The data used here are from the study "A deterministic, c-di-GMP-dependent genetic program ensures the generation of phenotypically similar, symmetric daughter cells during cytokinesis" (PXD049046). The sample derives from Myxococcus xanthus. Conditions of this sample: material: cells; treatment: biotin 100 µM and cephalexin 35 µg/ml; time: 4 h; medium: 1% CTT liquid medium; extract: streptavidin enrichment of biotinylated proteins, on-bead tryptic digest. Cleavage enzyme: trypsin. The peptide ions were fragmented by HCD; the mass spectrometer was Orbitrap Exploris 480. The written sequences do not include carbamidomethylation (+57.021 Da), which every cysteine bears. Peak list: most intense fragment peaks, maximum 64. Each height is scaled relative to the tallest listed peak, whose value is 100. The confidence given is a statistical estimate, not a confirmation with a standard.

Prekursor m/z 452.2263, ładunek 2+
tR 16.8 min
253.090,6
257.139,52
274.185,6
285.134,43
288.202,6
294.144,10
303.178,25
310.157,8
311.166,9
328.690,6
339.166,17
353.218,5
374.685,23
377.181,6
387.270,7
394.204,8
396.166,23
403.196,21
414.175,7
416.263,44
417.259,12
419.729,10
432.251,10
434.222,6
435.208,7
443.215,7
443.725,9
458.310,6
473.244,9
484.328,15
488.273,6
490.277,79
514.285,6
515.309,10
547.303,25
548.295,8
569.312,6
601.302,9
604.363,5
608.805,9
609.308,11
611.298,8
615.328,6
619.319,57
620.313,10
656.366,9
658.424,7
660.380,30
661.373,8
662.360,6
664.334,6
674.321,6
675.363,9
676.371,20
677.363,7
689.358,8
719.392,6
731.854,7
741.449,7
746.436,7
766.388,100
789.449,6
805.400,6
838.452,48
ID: HFEPAFR
Posterior probability: 95%
Modifications: none | Calculated monoisotopic mass: 902.4399 Da | Bonds covered: 3 of 6
Annotated peaks: y4 = 490.28 | y5 = 619.32 | y6 = 766.39 | b2 = 285.13 | b3 = 414.18 | b3-H2O = 396.17 | a2 = 257.14